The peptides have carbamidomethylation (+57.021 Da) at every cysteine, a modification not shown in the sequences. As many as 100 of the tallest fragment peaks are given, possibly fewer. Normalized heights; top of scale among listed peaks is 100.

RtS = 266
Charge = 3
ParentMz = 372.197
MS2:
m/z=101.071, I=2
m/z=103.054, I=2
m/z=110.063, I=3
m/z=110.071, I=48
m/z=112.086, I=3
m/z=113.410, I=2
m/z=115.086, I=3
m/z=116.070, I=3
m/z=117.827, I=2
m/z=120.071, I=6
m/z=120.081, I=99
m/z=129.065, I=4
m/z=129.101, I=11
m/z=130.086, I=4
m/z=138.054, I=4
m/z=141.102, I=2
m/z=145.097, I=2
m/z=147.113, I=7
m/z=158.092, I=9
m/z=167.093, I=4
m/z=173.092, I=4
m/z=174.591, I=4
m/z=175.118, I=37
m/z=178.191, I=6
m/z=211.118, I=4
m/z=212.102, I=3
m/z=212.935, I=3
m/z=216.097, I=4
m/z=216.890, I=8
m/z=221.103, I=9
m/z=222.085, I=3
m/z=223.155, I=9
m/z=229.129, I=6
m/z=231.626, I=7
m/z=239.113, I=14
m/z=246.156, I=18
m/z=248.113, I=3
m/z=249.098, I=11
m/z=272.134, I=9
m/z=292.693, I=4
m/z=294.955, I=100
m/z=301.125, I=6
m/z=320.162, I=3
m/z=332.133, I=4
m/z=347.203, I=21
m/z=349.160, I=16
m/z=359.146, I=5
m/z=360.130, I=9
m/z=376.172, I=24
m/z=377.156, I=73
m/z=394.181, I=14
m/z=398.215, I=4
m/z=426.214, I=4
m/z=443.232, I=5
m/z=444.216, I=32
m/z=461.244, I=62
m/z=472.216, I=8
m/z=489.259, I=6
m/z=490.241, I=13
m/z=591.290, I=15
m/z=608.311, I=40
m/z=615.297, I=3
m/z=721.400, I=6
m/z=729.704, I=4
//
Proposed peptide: QQHIFNTAR
Confidence: 99%
Elemental formula: C48H75N17O14 | Intensity explained: 65%
Assigned peaks: 101.071 a1, 110.071 imm H, 112.086 imm R-NH3, 120.081 imm F, 145.097 int. TA-CO, 158.092 y1-NH3, 173.092 int. TA, 175.118 y1, 216.097 int. NT, 229.129 a2, 239.113 b2-H2O, 246.156 y2, 347.203 y3, 376.172 b3-H2O, 377.156 b3-NH3, 394.181 b3, 398.215 int. HIF, 426.214 b7-H2O 2+, 443.232 y4-H2O, 444.216 y4-NH3, 461.244 y4, 489.259 b4-H2O, 490.241 b4-NH3, 591.290 y5-NH3, 608.311 y5, 721.400 y6

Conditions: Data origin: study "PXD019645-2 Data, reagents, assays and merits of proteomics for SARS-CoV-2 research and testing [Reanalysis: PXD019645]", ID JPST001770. The protease used was trypsin. Recorded on Orbitrap Fusion Lumos.